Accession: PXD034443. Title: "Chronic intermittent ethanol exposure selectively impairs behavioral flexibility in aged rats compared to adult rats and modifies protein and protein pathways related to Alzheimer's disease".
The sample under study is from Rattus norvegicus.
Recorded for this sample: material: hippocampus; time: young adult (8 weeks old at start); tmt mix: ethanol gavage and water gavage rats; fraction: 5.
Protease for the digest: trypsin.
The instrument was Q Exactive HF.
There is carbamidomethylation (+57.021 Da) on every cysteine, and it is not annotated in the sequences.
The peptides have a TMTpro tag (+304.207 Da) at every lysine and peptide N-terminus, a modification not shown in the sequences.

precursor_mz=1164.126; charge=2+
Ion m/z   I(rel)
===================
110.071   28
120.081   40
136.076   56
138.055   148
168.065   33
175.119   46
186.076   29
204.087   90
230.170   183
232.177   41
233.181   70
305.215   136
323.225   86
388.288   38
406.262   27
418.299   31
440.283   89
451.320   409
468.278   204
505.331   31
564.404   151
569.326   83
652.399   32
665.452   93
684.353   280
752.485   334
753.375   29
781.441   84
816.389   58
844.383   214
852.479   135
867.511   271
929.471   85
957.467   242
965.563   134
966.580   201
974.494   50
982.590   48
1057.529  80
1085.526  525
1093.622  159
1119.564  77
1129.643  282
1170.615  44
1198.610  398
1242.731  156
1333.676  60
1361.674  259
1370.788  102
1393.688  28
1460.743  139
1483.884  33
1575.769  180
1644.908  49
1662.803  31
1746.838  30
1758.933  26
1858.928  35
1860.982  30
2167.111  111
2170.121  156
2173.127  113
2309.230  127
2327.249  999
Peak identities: y1 = 451.32 | y2 = 564.40 | y3 = 665.45 | y4 = 752.49 | y5 = 867.51 | y6 = 966.58 | y7 = 1129.64 | y8 = 1242.73 | y9 = 1370.79 | y12 = 1758.93 | b1 = 468.28 | b2 = 569.33 | b3 = 684.35 | b4 = 844.38 | b5 = 957.47 | b6 = 1085.53 | b7 = 1198.61 | b8 = 1361.67 | b9 = 1460.74 | b10 = 1575.77 | b11 = 1662.80 | b12-NH3 = 1746.84 | b13-H2O = 1858.93 | a1 = 440.28 | a4 = 816.39 | a5 = 929.47 | a6 = 1057.53 | a7 = 1170.62 | a8 = 1333.68 | prec = 2327.25 | imm(Y) = 136.08 | whole tag = 305.22
Assignment: YTDCLQLYVN[Deamidated]STLK
P(correct): 99%
Modifications: deamidation on N10; Share of listed intensity explained: 73%; Bonds covered: 13 of 13